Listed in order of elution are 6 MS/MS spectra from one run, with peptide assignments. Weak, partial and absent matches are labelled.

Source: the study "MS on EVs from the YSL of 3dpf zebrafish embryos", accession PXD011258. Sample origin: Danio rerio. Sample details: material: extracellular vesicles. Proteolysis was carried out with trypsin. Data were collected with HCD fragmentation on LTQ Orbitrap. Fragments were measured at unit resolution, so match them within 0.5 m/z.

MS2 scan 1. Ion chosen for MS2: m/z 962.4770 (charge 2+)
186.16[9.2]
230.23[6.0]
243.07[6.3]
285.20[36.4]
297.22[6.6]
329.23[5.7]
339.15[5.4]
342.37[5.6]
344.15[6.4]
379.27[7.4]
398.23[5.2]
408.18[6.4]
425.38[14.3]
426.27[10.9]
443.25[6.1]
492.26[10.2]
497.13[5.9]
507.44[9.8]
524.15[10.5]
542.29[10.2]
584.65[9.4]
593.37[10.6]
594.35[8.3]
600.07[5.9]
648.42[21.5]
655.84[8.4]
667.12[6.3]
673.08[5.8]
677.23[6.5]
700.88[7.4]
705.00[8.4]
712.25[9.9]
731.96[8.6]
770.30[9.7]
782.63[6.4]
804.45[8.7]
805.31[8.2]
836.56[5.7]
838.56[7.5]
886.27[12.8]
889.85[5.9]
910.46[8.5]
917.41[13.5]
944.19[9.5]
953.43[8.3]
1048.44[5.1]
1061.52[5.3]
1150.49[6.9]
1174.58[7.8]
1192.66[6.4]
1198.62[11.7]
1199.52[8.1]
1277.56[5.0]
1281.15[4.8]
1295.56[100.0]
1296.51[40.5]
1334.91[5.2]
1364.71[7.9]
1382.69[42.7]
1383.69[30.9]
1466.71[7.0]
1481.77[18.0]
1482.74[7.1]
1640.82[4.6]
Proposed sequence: NAVGTVSPPSQSSGYIMTK 0.99
Peak annotations:
186.16[9.2] b2
230.23[6.0] y2-18
243.07[6.3] ?
285.20[36.4] b3
297.22[6.6] ?
329.23[5.7] ?
339.15[5.4] ?
342.37[5.6] b4
344.15[6.4] ?
379.27[7.4] y3
398.23[5.2] ?
408.18[6.4] ?
425.38[14.3] ?
426.27[10.9] ?
443.25[6.1] b5
492.26[10.2] y4
497.13[5.9] ?
507.44[9.8] ?
524.15[10.5] b6-18
542.29[10.2] b6
584.65[9.4] ?
593.37[10.6] ?
594.35[8.3] ?
600.07[5.9] y11^2
648.42[21.5] y12^2
655.84[8.4] ?
667.12[6.3] ?
673.08[5.8] ?
677.23[6.5] ?
700.88[7.4] ?
705.00[8.4] ?
712.25[9.9] y6
731.96[8.6] ?
770.30[9.7] ?
782.63[6.4] ?
804.45[8.7] ?
805.31[8.2] ?
836.56[5.7] ?
838.56[7.5] ?
886.27[12.8] y8
889.85[5.9] ?
910.46[8.5] b10
917.41[13.5] ?
944.19[9.5] ?
953.43[8.3] precursor-18^2
1048.44[5.1] ?
1061.52[5.3] ?
1150.49[6.9] ?
1174.58[7.8] ?
1192.66[6.4] ?
1198.62[11.7] y11
1199.52[8.1] y11+i
1277.56[5.0] y12-18
1281.15[4.8] ?
1295.56[100.0] y12
1296.51[40.5] y12+i
1334.91[5.2] ?
1364.71[7.9] y13-18
1382.69[42.7] y13
1383.69[30.9] y13+i
1466.71[7.0] ?
1481.77[18.0] y14
1482.74[7.1] y14+i
1640.82[4.6] ?

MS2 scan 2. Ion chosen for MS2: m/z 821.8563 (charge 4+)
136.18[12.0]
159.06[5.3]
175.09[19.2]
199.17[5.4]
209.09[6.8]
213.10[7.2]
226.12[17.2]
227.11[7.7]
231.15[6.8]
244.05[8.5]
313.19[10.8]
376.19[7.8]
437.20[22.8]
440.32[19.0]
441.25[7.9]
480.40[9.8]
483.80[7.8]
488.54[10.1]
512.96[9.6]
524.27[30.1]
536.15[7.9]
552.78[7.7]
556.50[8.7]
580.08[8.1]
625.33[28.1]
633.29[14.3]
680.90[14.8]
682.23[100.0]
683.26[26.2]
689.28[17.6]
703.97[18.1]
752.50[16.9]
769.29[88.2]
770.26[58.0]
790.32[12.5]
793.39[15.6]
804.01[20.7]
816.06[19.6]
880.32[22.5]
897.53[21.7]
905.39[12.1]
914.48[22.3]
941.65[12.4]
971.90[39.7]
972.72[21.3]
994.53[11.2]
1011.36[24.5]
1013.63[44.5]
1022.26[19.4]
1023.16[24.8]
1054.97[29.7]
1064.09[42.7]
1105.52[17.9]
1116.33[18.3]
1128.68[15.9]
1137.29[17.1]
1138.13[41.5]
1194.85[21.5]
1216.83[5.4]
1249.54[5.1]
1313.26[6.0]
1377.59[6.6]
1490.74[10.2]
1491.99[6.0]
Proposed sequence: M(ox)TVAHMWFDNQIHEADTTENQSGTSFDR 0.80; alternatively MTVAHM(ox)WFDNQIHEADTTENQSGTSFDR 0.15
Peak annotations for the leading candidate:
136.18[12.0] ?
159.06[5.3] imm(W)
175.09[19.2] y1
199.17[5.4] ?
209.09[6.8] ?
213.10[7.2] ?
226.12[17.2] ?
227.11[7.7] ?
231.15[6.8] b2-18
244.05[8.5] ?
313.19[10.8] y5^2
376.19[7.8] ?
437.20[22.8] y3
440.32[19.0] ?
441.25[7.9] ?
480.40[9.8] ?
483.80[7.8] ?
488.54[10.1] ?
512.96[9.6] ?
524.27[30.1] y4
536.15[7.9] ?
552.78[7.7] ?
556.50[8.7] ?
580.08[8.1] ?
625.33[28.1] y5 or b10^2
633.29[14.3] ?
680.90[14.8] ?
682.23[100.0] y6
683.26[26.2] y6+i
689.28[17.6] b11^2
703.97[18.1] ?
752.50[16.9] ?
769.29[88.2] y7
770.26[58.0] ?
790.32[12.5] ?
793.39[15.6] ?
804.01[20.7] ?
816.06[19.6] ?
880.32[22.5] y8-17
897.53[21.7] y8
905.39[12.1] b15-18^2
914.48[22.3] b15^2
941.65[12.4] ?
971.90[39.7] b16^2
972.72[21.3] ?
994.53[11.2] ?
1011.36[24.5] y9
1013.63[44.5] b17-18^2
1022.26[19.4] b17^2
1023.16[24.8] ?
1054.97[29.7] ?
1064.09[42.7] b18-18^2
1105.52[17.9] ?
1116.33[18.3] ?
1128.68[15.9] b19-18^2
1137.29[17.1] b19^2
1138.13[41.5] ?
1194.85[21.5] b20^2
1216.83[5.4] ?
1249.54[5.1] b10
1313.26[6.0] ?
1377.59[6.6] b11
1490.74[10.2] b12
1491.99[6.0] ?

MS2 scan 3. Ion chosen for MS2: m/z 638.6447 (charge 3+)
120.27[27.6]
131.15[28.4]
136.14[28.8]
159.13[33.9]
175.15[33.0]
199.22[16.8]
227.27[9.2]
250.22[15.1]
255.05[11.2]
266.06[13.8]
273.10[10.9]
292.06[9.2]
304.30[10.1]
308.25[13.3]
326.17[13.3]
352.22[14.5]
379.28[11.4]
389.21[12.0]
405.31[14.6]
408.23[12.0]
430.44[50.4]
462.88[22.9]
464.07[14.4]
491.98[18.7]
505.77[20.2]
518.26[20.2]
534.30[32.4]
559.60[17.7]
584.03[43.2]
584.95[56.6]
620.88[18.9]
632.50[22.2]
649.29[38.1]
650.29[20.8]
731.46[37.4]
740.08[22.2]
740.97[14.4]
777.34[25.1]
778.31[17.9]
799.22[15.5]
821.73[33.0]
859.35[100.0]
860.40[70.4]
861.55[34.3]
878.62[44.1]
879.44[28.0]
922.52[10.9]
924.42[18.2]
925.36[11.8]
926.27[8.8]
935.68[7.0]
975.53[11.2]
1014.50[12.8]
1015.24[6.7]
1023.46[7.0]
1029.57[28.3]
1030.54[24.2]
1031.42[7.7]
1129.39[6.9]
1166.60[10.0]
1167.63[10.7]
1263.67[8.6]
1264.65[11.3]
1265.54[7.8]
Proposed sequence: GTNYQSPHGIPIDMLDR 0.99
Peak annotations:
120.27[27.6] ?
131.15[28.4] a2
136.14[28.8] imm(Y)
159.13[33.9] b2
175.15[33.0] y1
199.22[16.8] ?
227.27[9.2] ?
250.22[15.1] ?
255.05[11.2] b3-18
266.06[13.8] ?
273.10[10.9] b3
292.06[9.2] ?
304.30[10.1] ?
308.25[13.3] ?
326.17[13.3] ?
352.22[14.5] ?
379.28[11.4] ?
389.21[12.0] ?
405.31[14.6] ?
408.23[12.0] a4
430.44[50.4] y7^2
462.88[22.9] b9-18^2
464.07[14.4] ?
491.98[18.7] ?
505.77[20.2] ?
518.26[20.2] ?
534.30[32.4] y4
559.60[17.7] ?
584.03[43.2] y10^2
584.95[56.6] ?
620.88[18.9] ?
632.50[22.2] y11^2
649.29[38.1] y5
650.29[20.8] y5+i
731.46[37.4] ?
740.08[22.2] y13^2
740.97[14.4] ?
777.34[25.1] ?
778.31[17.9] ?
799.22[15.5] ?
821.73[33.0] y14^2
859.35[100.0] y7
860.40[70.4] y7+i
861.55[34.3] ?
878.62[44.1] y15^2
879.44[28.0] ?
922.52[10.9] ?
924.42[18.2] b9-18
925.36[11.8] b9-18+i
926.27[8.8] ?
935.68[7.0] ?
975.53[11.2] ?
1014.50[12.8] ?
1015.24[6.7] ?
1023.46[7.0] ?
1029.57[28.3] y9
1030.54[24.2] ?
1031.42[7.7] ?
1129.39[6.9] ?
1166.60[10.0] y10
1167.63[10.7] ?
1263.67[8.6] y11
1264.65[11.3] ?
1265.54[7.8] ?

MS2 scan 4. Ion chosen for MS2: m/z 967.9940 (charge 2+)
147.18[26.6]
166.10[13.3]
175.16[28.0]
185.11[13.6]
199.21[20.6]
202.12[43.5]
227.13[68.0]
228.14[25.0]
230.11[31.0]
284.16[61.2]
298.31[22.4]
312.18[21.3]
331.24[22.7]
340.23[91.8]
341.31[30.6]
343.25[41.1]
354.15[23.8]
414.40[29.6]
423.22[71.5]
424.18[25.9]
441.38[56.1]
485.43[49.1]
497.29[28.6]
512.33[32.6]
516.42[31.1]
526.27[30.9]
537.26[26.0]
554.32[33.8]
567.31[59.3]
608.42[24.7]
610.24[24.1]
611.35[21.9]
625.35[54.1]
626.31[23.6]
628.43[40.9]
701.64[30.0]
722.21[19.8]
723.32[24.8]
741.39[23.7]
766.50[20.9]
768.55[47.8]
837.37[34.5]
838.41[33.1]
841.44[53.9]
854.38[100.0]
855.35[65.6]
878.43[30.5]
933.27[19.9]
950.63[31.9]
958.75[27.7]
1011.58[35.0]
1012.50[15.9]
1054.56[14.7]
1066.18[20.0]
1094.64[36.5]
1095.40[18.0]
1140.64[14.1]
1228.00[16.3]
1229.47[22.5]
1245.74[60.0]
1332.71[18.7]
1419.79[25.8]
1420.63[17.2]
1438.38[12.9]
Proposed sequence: GTEDISSPHGIPLDLLDR 0.90
Peak annotations:
147.18[26.6] ?
166.10[13.3] ?
175.16[28.0] y1
185.11[13.6] ?
199.21[20.6] ?
202.12[43.5] ?
227.13[68.0] ?
228.14[25.0] ?
230.11[31.0] ?
284.16[61.2] ?
298.31[22.4] ?
312.18[21.3] ?
331.24[22.7] ?
340.23[91.8] ?
341.31[30.6] ?
343.25[41.1] ?
354.15[23.8] ?
414.40[29.6] ?
423.22[71.5] ?
424.18[25.9] ?
441.38[56.1] ?
485.43[49.1] ?
497.29[28.6] ?
512.33[32.6] ?
516.42[31.1] y4 or b5
526.27[30.9] ?
537.26[26.0] ?
554.32[33.8] ?
567.31[59.3] ?
608.42[24.7] ?
610.24[24.1] ?
611.35[21.9] ?
625.35[54.1] ?
626.31[23.6] ?
628.43[40.9] ?
701.64[30.0] ?
722.21[19.8] ?
723.32[24.8] ?
741.39[23.7] ?
766.50[20.9] ?
768.55[47.8] ?
837.37[34.5] ?
838.41[33.1] ?
841.44[53.9] y7
854.38[100.0] ?
855.35[65.6] ?
878.43[30.5] ?
933.27[19.9] ?
950.63[31.9] ?
958.75[27.7] ?
1011.58[35.0] y9
1012.50[15.9] y9+i
1054.56[14.7] ?
1066.18[20.0] ?
1094.64[36.5] b11
1095.40[18.0] ?
1140.64[14.1] ?
1228.00[16.3] ?
1229.47[22.5] ?
1245.74[60.0] y11
1332.71[18.7] y12
1419.79[25.8] y13 or b14
1420.63[17.2] ?
1438.38[12.9] ?

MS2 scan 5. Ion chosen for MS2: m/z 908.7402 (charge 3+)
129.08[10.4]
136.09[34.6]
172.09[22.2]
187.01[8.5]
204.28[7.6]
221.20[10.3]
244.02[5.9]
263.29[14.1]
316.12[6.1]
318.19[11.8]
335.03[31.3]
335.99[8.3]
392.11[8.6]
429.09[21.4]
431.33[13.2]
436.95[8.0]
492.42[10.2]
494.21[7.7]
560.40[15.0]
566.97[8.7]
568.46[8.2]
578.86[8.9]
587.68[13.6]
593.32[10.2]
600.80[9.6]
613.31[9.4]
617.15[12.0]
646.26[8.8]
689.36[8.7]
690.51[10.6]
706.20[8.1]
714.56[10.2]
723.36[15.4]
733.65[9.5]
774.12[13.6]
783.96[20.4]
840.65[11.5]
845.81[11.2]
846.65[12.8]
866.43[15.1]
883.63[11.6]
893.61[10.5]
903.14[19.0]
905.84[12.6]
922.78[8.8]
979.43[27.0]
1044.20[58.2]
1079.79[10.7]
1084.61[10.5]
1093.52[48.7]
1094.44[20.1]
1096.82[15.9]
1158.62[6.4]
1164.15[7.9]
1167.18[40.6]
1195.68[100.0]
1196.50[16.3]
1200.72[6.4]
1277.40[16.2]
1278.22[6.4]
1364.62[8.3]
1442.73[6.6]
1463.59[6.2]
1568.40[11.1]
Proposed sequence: NGYGFVEFEDTRDADDAVYELNGK 0.99
Peak annotations:
129.08[10.4] y1-18
136.09[34.6] imm(Y)
172.09[22.2] b2
187.01[8.5] ?
204.28[7.6] y2
221.20[10.3] ?
244.02[5.9] ?
263.29[14.1] ?
316.12[6.1] ?
318.19[11.8] y3
335.03[31.3] b3
335.99[8.3] ?
392.11[8.6] b4
429.09[21.4] ?
431.33[13.2] y4
436.95[8.0] ?
492.42[10.2] ?
494.21[7.7] ?
560.40[15.0] y5
566.97[8.7] ?
568.46[8.2] ?
578.86[8.9] ?
587.68[13.6] ?
593.32[10.2] ?
600.80[9.6] ?
613.31[9.4] ?
617.15[12.0] ?
646.26[8.8] ?
689.36[8.7] ?
690.51[10.6] ?
706.20[8.1] ?
714.56[10.2] ?
723.36[15.4] y6
733.65[9.5] y13^2
774.12[13.6] ?
783.96[20.4] y14^2
840.65[11.5] ?
845.81[11.2] ?
846.65[12.8] ?
866.43[15.1] ?
883.63[11.6] ?
893.61[10.5] y8
903.14[19.0] precursor-18^3
905.84[12.6] y16^2
922.78[8.8] ?
979.43[27.0] y17^2
1044.20[58.2] y18^2
1079.79[10.7] ?
1084.61[10.5] y19-18^2
1093.52[48.7] y19^2
1094.44[20.1] ?
1096.82[15.9] ?
1158.62[6.4] ?
1164.15[7.9] ?
1167.18[40.6] y20^2
1195.68[100.0] y21^2
1196.50[16.3] ?
1200.72[6.4] ?
1277.40[16.2] y22^2
1278.22[6.4] ?
1364.62[8.3] ?
1442.73[6.6] ?
1463.59[6.2] ?
1568.40[11.1] ?

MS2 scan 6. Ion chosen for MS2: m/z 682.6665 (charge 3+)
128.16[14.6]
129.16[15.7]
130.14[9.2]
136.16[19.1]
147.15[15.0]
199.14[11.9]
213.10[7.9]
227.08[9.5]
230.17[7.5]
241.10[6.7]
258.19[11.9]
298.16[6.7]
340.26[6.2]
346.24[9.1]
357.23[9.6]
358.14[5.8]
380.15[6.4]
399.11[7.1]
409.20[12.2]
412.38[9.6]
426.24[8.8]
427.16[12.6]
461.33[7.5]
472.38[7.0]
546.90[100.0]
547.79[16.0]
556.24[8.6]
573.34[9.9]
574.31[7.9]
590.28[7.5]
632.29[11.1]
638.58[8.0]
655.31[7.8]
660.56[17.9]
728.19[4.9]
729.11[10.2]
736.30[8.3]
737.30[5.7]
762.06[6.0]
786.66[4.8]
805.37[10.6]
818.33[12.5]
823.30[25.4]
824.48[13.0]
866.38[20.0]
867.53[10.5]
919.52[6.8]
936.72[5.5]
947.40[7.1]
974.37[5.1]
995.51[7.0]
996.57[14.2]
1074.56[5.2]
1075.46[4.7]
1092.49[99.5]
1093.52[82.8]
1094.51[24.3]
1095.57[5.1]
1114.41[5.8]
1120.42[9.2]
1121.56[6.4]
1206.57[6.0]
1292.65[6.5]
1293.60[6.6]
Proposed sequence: QEVSFYSIPEFEEWKK 0.99
Peak annotations:
128.16[14.6] ?
129.16[15.7] y1-18
130.14[9.2] ?
136.16[19.1] imm(Y)
147.15[15.0] y1
199.14[11.9] ?
213.10[7.9] ?
227.08[9.5] ?
230.17[7.5] a2
241.10[6.7] b2-17
258.19[11.9] b2 or y2-17
298.16[6.7] ?
340.26[6.2] b3-17
346.24[9.1] ?
357.23[9.6] b3
358.14[5.8] ?
380.15[6.4] ?
399.11[7.1] ?
409.20[12.2] ?
412.38[9.6] ?
426.24[8.8] b4-18
427.16[12.6] b4-17
461.33[7.5] y3
472.38[7.0] ?
546.90[100.0] y8^2
547.79[16.0] ?
556.24[8.6] ?
573.34[9.9] b5-18 or y4-17
574.31[7.9] ?
590.28[7.5] y4
632.29[11.1] ?
638.58[8.0] ?
655.31[7.8] b11-18^2
660.56[17.9] ?
728.19[4.9] ?
729.11[10.2] b12^2
736.30[8.3] b6-18
737.30[5.7] ?
762.06[6.0] ?
786.66[4.8] ?
805.37[10.6] ?
818.33[12.5] ?
823.30[25.4] b7-18
824.48[13.0] b7-18+i
866.38[20.0] y6
867.53[10.5] y6+i
919.52[6.8] ?
936.72[5.5] ?
947.40[7.1] ?
974.37[5.1] ?
995.51[7.0] y7
996.57[14.2] ?
1074.56[5.2] y8-18
1075.46[4.7] ?
1092.49[99.5] y8
1093.52[82.8] y8+i
1094.51[24.3] ?
1095.57[5.1] ?
1114.41[5.8] ?
1120.42[9.2] ?
1121.56[6.4] ?
1206.57[6.0] ?
1292.65[6.5] y10
1293.60[6.6] y10+i